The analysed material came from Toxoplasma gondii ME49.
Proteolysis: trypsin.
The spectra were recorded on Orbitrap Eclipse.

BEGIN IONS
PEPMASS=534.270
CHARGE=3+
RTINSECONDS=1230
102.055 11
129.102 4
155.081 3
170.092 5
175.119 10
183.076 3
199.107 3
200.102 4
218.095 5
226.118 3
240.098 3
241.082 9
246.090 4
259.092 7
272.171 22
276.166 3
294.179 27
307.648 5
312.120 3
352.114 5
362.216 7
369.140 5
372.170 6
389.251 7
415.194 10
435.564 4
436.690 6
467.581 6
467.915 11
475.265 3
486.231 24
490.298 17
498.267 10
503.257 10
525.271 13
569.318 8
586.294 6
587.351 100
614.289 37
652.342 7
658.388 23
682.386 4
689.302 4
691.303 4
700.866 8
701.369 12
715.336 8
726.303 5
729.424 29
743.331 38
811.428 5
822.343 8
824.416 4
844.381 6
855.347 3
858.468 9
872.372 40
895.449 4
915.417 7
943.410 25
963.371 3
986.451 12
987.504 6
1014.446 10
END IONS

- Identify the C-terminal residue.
  Arginine, symbol R.

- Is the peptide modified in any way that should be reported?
  No, there is none to report.

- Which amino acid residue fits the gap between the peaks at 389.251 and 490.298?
  Between the peaks lies a gap of 101.047, matching threonine (T), for which the residue mass is 101.048.

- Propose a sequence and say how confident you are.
  REEAQEEAAPTLTR (confident, 99%)

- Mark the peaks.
  y1 +R = 175.119 | y2 +T = 276.166 | y3 +L = 389.251 | y4 +T = 490.298 | y5 +P = 587.351 | y5 2+ = 294.179 | y6 +A = 658.388 | y7 +A = 729.424 | y8 +E = 858.468 | y9 +E = 987.504 | b3 +REE = 415.194 | b4 +A = 486.231 | b5 +Q = 614.289 | b5 2+ = 307.648 | b6 +E = 743.331 | b6 2+ = 372.170 | b7 +E = 872.372 | b7 2+ = 436.690 | b8 +A = 943.410 | b9 +A = 1014.446 | b6-NH3 = 726.303 | b7-NH3 = 855.347 | a5 = 586.294 | a6 = 715.336 | a7 = 844.381 | a8 = 915.417 | a9 = 986.451 | internal PT = 199.107 | internal AQ = 200.102 | internal EE-H2O = 241.082 | internal EE = 259.092 | immonium E = 102.055

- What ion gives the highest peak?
  Ion: y5. m/z: 587.351. Corresponds to the last 5 residues (PTLTR), charge 1+.

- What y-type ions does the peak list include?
  y1, y2, y3, y4, y5, y6, y7, y8 and y9.

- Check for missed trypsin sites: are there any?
  1, C-terminal to R1.